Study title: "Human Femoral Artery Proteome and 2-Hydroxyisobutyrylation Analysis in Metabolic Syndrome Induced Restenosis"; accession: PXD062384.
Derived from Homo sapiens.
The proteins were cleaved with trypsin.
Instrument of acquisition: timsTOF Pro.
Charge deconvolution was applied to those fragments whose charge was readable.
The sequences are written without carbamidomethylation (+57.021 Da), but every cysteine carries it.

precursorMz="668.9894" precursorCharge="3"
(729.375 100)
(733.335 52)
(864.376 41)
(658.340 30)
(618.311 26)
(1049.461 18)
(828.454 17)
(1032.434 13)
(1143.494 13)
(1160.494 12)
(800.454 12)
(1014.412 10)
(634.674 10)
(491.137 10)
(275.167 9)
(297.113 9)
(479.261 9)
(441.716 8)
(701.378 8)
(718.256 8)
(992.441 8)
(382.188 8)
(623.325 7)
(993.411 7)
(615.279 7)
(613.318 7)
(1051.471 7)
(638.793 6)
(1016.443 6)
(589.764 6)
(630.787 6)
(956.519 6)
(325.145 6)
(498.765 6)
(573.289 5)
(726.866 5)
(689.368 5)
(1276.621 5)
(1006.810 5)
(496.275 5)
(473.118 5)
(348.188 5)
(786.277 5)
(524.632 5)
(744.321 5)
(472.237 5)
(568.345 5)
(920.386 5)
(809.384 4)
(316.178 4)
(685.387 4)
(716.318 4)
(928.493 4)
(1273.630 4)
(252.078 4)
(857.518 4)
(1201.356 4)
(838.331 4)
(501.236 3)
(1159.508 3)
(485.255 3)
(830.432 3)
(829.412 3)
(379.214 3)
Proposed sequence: MHLLYAVQGQMDEDVQK (prob. 99%)
PTMs: none
Formula: C86H137N23O28S2
Monoisotopic mass: 2003.9445 Da
Explained intensity: 60%
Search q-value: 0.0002
Organism: Homo sapiens
Stretches of unproven order: M1-L3, L4-Y5, E13-V15, Q16-K17
Peak identities:
(729.375 100) (b6)
(733.335 52) (y6)
(864.376 41) (y7)
(658.340 30) (b5)
(618.311 26) (y5)
(1049.461 18) (y9)
(828.454 17) (b7)
(1032.434 13) (y9-17)
(1143.494 13) (none)
(1160.494 12) (y10-17)
(800.454 12) (a7)
(1014.412 10) (none)
(634.674 10) (none)
(491.137 10) (none)
(275.167 9) (y2)
(297.113 9) (none)
(479.261 9) (none)
(441.716 8) (none)
(701.378 8) (a6)
(718.256 8) (none)
(992.441 8) (y8)
(382.188 8) (b3)
(623.325 7) (none)
(993.411 7) (none)
(615.279 7) (none)
(613.318 7) (none)
(1051.471 7) (none)
(638.793 6) (y11(2+))
(1016.443 6) (none)
(589.764 6) (none)
(630.787 6) (none)
(956.519 6) (b8)
(325.145 6) (none)
(498.765 6) (none)
(573.289 5) (none)
(726.866 5) (none)
(689.368 5) (none)
(1276.621 5) (none)
(1006.810 5) (none)
(496.275 5) (none)
(473.118 5) (none)
(348.188 5) (none)
(786.277 5) (none)
(524.632 5) (none)
(744.321 5) (none)
(472.237 5) (y4-17)
(568.345 5) (none)
(920.386 5) (none)
(809.384 4) (none)
(316.178 4) (none)
(685.387 4) (none)
(716.318 4) (y6-17)
(928.493 4) (none)
(1273.630 4) (none)
(252.078 4) (none)
(857.518 4) (none)
(1201.356 4) (none)
(838.331 4) (none)
(501.236 3) (none)
(1159.508 3) (y10-18)
(485.255 3) (none)
(830.432 3) (none)
(829.412 3) (none)
(379.214 3) (none)